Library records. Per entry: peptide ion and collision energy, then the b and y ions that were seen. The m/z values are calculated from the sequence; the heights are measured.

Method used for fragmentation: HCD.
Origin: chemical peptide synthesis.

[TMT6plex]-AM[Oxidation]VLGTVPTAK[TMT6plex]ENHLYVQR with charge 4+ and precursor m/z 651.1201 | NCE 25
547.311:10 b3;562.316:36 y12(3+);
565.309:5 y4;595.339:2 y13(3+);
642.029:2 b14(3+);660.395:5 b4;
678.393:2 y5;679.724:2 b15(3+);
717.417:5 b5;794.444:2 y11(2+);
818.464:14 b6;842.970:100 y12(2+);
892.504:2 y13(2+);917.533:10 b7;
971.539:10 y15(2+)

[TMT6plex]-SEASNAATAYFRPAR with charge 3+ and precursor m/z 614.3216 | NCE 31
175.119:95 y1;250.159:5 y4(2+);
317.202:17 b1;323.693:5 y5(2+);
343.209:65 y3;405.224:11 y6(2+);
440.743:13 y7(2+);446.245:38 b2;
491.267:17 y8(2+);499.310:6 y4;
517.282:30 b3;526.785:8 y9(2+);
604.314:48 b4;646.378:21 y5;
662.841:17 y12(2+);698.360:43 y13(2+);
718.357:100 b5;749.878:48 b12(2+);
762.881:22 y14(2+);789.394:70 b6;
798.404:8 b13(2+);809.442:16 y6;
833.923:94 b14(2+);860.431:46 b7;
880.479:13 y7;961.479:14 b8;
1032.516:19 b9;1052.564:10 y9;
1195.579:10 b10

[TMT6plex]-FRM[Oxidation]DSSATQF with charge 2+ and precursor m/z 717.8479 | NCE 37
166.086:100 y1;294.145:43 y2;
377.239:26 b1;395.193:13 y3;
441.721:9 b5(2+);485.237:26 b6(2+);
520.755:39 b7(2+);533.340:30 b2;
553.262:9 y5;571.279:35 b8(2+);
635.308:35 b9(2+);640.294:9 y6;
795.402:17 b4;969.466:13 b6;
1040.503:22 b7;1141.551:26 b8

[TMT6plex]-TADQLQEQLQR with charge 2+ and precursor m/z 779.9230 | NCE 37
175.119:50 y1;303.178:10 y2;
331.218:31 b1;402.255:15 b2;
416.262:10 y3;517.282:100 b3;
544.320:34 y4;645.341:70 b4;
673.363:11 y5;758.425:52 b5;
801.421:16 y6;886.483:34 b6;
914.505:16 y7;1015.526:30 b7;
1042.564:76 y8;1143.584:22 b8;
1157.591:18 y9;1228.628:30 y10;
1256.668:6 b9

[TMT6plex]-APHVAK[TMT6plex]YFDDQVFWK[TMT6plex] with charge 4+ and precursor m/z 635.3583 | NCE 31
268.163:15 b3(2+);281.681:6 y2(2+);
301.207:6 b1;317.697:6 b4(2+);
353.216:6 b5(2+);354.899:9 b6(3+);
355.215:9 y3(2+);376.276:52 y1;
409.253:12 b7(3+);458.276:6 b8(3+);
496.619:12 b9(3+);531.845:12 b6(2+);
534.961:42 b10(3+);562.355:82 y2;
577.647:100 b11(3+);610.670:30 b12(3+);
634.387:3 b4;659.693:3 b13(3+);
686.911:6 b8(2+);709.423:82 y3;
744.424:9 b9(2+);801.938:27 b10(2+);
808.492:12 y4;865.967:58 b11(2+);
915.501:30 b12(2+);953.019:6 y11(2+);
989.035:9 b13(2+)

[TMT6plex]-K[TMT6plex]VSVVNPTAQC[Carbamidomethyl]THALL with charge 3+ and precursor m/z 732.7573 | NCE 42
245.186:1 y2;294.218:6 b1(2+);
343.752:10 b2(2+);387.268:49 b3(2+);
436.802:38 b4(2+);453.282:3 y4;
486.336:37 b5(2+);543.358:100 b6(2+);
587.428:12 b1;591.884:6 b7(2+);
642.408:22 b8(2+);677.927:10 b9(2+);
686.497:6 b2;741.956:6 b10(2+);
773.529:11 b3;872.597:12 b4;
971.665:10 b5;1085.708:16 b6;
1283.809:1 b8;1354.846:1 b9

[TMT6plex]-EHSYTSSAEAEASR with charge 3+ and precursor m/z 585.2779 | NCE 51
175.119:47 y1;248.639:58 b2(2+);
262.151:8 y2;292.156:35 b3(2+);
333.188:24 y3;359.213:100 b1;
373.687:3 b4(2+);462.231:10 y4;
496.272:69 b2;533.268:29 y5;
583.304:42 b3;662.310:10 y6;
733.348:9 y7;746.367:5 b4;
820.380:7 y8;907.412:7 y9;
1008.459:3 y10

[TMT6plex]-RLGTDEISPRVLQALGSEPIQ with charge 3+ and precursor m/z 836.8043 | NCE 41
147.076:100 y1;260.160:25 y2;
357.213:30 y3;386.271:18 b1;
386.729:32 b5(2+);451.251:9 b6(2+);
499.355:2 b2;507.793:4 b7(2+);
551.309:7 b8(2+);655.875:2 y12(2+);
677.886:13 b10(2+);727.420:3 b11(2+);
772.451:53 b5;783.962:7 b12(2+);
847.991:24 b13(2+);883.510:30 b14(2+);
901.494:11 b6;940.052:8 b15(2+);
968.562:15 b16(2+);1012.078:11 b17(2+);
1014.578:5 b7;1062.071:4 y20(2+);
1076.600:20 b18(2+);1101.610:6 b8;
1125.126:4 b19(2+)

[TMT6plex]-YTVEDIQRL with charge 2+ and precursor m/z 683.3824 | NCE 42
132.102:3 y1;288.203:11 y2;
393.234:40 b1;416.262:75 y3;
494.281:38 b2;529.346:68 y4;
593.350:27 b3;617.835:5 b8(2+);
644.373:13 y5;722.392:20 b4;
773.415:4 y6;837.419:100 b5;
872.484:5 y7;950.503:7 b6;
973.531:8 y8;1078.562:6 b7

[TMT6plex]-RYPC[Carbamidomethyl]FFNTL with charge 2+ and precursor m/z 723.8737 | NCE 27
132.102:2 y1;233.150:20 y2;
347.193:5 y3;386.271:13 b1;
403.713:6 b4(2+);477.247:13 b5(2+);
494.261:1 y4;549.335:13 b2;
550.781:19 b6(2+);607.803:74 b7(2+);
641.329:3 y5;646.387:2 b3;
658.326:100 b8(2+);806.418:2 b4;
898.413:7 y7;953.486:6 b5;
1061.476:4 y8;1100.555:7 b6;
1214.598:8 b7